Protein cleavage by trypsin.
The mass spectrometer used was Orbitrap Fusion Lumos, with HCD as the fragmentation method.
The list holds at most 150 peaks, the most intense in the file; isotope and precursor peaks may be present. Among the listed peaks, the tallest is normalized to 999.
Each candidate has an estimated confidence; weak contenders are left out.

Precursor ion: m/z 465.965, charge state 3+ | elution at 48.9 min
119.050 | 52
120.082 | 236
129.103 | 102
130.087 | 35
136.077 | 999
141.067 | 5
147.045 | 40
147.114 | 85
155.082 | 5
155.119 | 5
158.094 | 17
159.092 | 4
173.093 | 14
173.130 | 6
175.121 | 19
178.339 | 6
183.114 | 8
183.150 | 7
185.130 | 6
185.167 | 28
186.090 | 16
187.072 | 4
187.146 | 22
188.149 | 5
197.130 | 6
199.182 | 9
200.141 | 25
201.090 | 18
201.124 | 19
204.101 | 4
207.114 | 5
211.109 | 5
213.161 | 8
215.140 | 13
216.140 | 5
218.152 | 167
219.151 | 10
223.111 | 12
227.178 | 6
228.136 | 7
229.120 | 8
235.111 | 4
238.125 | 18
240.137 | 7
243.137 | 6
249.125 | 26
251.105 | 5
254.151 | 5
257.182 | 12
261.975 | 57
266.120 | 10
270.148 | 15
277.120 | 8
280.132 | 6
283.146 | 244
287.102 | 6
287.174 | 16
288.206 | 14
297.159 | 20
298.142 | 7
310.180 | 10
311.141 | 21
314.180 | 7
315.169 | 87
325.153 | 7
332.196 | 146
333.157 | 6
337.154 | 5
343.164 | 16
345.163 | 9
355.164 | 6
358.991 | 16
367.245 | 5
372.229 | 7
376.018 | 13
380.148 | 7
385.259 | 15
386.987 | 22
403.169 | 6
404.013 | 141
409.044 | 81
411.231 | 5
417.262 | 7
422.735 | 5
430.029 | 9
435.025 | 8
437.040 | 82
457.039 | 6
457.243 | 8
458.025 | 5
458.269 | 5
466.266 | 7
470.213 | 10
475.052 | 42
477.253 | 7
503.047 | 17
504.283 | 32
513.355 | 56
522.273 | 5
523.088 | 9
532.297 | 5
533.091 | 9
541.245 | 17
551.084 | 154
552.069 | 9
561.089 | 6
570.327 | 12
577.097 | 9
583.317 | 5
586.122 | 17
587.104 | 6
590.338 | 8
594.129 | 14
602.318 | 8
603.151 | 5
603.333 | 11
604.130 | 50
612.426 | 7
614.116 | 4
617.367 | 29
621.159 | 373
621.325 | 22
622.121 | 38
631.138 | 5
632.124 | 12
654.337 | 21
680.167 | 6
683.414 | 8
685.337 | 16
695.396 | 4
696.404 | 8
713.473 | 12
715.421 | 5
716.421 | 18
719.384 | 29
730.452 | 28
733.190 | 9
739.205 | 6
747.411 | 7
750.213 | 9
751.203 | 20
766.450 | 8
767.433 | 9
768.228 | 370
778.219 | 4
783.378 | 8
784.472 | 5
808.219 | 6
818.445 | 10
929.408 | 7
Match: KVNDILTVPLRK (0.90)
Peaks accounted for: 129.103 y1-H2O; 130.087 y1-NH3; 147.114 y1; 200.141 y3-NH3++; 257.182 y4++; 457.243 b4; 513.355 y4; 570.327 b5; 612.426 y5; 683.414 b6; 713.473 y6; 766.450 b7-H2O; 767.433 b7-NH3
Further peaks fit a co-eluting peptide: LVELC[+57.0215]VAK [z=2] - 213.161 b2; 218.152 y2; 477.253 y4; 590.338 y5; 719.384 y6; 818.445 y7